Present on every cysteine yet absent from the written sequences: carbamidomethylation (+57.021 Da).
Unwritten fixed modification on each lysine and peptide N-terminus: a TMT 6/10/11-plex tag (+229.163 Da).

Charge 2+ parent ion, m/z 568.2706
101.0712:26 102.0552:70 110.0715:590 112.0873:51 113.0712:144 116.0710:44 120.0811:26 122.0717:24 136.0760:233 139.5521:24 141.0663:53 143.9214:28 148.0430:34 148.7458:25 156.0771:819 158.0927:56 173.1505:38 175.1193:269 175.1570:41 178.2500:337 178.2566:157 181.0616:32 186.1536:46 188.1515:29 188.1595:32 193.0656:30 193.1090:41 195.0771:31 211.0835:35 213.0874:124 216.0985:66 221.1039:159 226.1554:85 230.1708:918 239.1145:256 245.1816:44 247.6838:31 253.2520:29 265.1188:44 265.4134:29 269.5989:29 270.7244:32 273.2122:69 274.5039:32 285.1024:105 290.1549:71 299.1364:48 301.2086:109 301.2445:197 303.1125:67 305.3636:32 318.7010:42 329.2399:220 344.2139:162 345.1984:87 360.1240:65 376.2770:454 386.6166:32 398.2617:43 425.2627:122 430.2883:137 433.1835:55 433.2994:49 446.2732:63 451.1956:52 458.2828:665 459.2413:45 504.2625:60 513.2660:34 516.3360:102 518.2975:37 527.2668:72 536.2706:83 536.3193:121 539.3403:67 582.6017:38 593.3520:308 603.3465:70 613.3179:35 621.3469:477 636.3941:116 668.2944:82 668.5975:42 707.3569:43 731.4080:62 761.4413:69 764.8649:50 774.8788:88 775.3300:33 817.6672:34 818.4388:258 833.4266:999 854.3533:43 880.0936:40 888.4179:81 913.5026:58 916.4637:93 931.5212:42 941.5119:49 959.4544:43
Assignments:
156.0771	y1 +H
303.1125	y2 +M[+15.9949]
329.2399	b1 +V
458.2828	b2 +E
621.3469	b3 +Y
833.4266	b5 +PD
239.1145	y2-64
285.1024	y2-18
451.1956	y4-64
916.4637	b6-64
301.2445	a1
430.2883	a2
593.3520	a3
536.2706	prec-64(2+)
360.1240	int. PDM[+15.9949]
102.0552	immonium E
110.0715	immonium H
136.0760	immonium Y
230.1708	tag ion
Best match: VEYPDM[+15.9949]H
Confidence: 90%
Precursor mass error: +4.2 ppm | Intensity explained: 53% | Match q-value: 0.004 | Protein match: Metal dependent phosphohydrolase (Dhaf_4279, B8FUL4) | Specificity: one end was not made by the enzyme | Order not fixed by the main ion series: P4-D5

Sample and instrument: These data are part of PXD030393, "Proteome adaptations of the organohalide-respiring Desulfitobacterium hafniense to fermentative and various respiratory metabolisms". Sample from Desulfitobacterium hafniense DCB-2. Sample conditions: strain: DCB-2; material: cells; extract: OFF-Gel peptide fraction; fraction: 01. enzyme=trypsin. Setup: Orbitrap Fusion Lumos, HCD.